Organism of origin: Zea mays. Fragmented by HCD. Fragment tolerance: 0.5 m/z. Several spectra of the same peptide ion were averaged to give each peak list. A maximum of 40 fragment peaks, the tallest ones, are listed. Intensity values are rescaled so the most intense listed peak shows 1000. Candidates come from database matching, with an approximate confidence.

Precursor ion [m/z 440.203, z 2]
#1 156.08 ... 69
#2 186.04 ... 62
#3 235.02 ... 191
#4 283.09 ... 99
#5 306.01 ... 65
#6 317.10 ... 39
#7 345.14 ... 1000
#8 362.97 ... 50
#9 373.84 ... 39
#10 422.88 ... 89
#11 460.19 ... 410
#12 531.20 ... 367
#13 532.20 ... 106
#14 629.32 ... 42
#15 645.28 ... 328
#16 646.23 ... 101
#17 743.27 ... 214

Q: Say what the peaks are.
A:
235.02 → b2
345.14 → y3
460.19 → y4
531.20 → y5
532.20 → y5 isotope
645.28 → y6
646.23 → y6 isotope

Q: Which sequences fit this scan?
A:
1. M(ox)SNADLGR (0.99)

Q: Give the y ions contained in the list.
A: y3, y4, y5 and y6.

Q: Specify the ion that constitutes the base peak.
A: The identity of the m/z 345.14 peak is y3: the last 3 residues (LGR), charge 1+.

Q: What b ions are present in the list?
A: b2.

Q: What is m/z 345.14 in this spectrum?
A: The peak at m/z 345.14 is assigned to y3, which represents the last 3 residues (LGR), charge 1+.